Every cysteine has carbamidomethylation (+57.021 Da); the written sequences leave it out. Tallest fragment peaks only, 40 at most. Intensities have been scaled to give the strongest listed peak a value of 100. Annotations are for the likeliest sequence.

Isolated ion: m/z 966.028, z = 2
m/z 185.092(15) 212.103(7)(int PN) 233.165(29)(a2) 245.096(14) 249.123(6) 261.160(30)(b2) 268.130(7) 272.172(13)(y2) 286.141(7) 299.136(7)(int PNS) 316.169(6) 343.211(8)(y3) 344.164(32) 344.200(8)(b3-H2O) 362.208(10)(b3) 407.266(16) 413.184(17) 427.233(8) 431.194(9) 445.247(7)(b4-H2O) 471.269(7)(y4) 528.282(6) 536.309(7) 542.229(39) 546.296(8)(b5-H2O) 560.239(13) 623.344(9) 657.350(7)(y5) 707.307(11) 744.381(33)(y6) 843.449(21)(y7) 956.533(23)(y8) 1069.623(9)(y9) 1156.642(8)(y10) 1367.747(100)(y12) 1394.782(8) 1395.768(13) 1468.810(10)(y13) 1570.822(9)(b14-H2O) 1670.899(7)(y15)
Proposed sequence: FLTTTPNSLLVSWQAPR
Certainty: 99%
Modified residues: none | Bond coverage: 13 of 16 | From protein: Fibronectin (Fn1, P11276) | Location: 2001-2017 | Organism: Mus musculus | Precursor neutral mass: 1930.041 Da

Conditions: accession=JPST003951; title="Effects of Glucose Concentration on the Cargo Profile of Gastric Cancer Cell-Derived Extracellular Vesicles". The origin of the sample is Mus musculus. Conditions of this sample: strain: GAN-KP gastric cancer cells; material: extracellular vesicles from conditioned medium. Enzymatic digestion was performed using trypsin. Analysis was carried out on Q Exactive.